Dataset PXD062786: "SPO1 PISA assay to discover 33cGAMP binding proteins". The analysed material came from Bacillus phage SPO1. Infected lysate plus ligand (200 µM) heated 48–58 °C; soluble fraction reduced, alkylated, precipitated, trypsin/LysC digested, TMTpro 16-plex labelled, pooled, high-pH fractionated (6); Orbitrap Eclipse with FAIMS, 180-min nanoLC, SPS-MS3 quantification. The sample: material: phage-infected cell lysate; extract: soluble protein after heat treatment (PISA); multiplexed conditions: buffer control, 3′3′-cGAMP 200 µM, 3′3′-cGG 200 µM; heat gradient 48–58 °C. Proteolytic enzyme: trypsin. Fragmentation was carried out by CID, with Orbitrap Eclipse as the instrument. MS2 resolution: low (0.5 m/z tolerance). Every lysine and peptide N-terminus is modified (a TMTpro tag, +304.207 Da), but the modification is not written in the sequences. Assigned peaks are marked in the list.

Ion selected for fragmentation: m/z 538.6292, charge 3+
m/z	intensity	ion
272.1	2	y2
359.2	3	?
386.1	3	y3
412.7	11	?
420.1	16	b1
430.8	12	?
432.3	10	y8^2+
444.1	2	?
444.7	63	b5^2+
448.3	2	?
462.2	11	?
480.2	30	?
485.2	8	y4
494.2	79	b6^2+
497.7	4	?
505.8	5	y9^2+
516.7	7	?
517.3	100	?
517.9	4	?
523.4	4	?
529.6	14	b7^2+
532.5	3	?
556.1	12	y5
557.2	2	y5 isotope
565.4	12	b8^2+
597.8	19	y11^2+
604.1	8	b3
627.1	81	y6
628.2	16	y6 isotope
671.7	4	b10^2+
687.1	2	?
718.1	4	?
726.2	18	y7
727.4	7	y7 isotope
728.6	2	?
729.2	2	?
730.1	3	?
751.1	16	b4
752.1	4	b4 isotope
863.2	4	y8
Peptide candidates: {"DIAM(ox)HVAAVNPR": "very high, 99%"}
Modified residues: oxidation on M4
Calculated monoisotopic mass: 1612.8680 Da
Error: -1.4 ppm
Explained intensity: 66%
Bonds covered: 9 of 11